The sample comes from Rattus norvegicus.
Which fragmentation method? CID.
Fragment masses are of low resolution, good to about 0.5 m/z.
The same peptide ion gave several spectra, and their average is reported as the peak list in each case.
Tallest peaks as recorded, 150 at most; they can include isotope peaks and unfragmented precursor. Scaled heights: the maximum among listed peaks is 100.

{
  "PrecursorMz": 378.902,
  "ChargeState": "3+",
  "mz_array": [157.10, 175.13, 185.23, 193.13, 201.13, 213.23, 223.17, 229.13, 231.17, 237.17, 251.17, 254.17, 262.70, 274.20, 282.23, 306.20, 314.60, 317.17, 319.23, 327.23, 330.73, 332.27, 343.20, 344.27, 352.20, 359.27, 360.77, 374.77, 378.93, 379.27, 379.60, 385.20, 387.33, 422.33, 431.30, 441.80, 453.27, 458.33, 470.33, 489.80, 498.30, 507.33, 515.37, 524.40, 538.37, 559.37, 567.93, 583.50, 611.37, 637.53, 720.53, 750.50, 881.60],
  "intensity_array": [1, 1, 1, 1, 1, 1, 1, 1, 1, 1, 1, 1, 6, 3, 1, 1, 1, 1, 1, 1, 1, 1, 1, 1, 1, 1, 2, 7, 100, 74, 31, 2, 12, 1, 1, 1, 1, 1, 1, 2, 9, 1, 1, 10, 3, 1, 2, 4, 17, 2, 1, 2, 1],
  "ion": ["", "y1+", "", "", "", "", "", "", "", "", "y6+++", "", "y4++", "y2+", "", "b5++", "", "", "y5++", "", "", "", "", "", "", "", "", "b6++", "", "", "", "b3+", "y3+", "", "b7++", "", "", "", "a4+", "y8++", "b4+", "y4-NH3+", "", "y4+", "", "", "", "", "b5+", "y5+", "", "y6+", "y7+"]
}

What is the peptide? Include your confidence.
{"RPMLLHLVR": "firm, 99%"}

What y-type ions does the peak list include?
y1, y2, y3, y4, y5, y6, y7 and y8.

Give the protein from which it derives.
Microsomal triglyceride transfer protein large subunit (Mttp, D4A1W8), residues 121 to 129.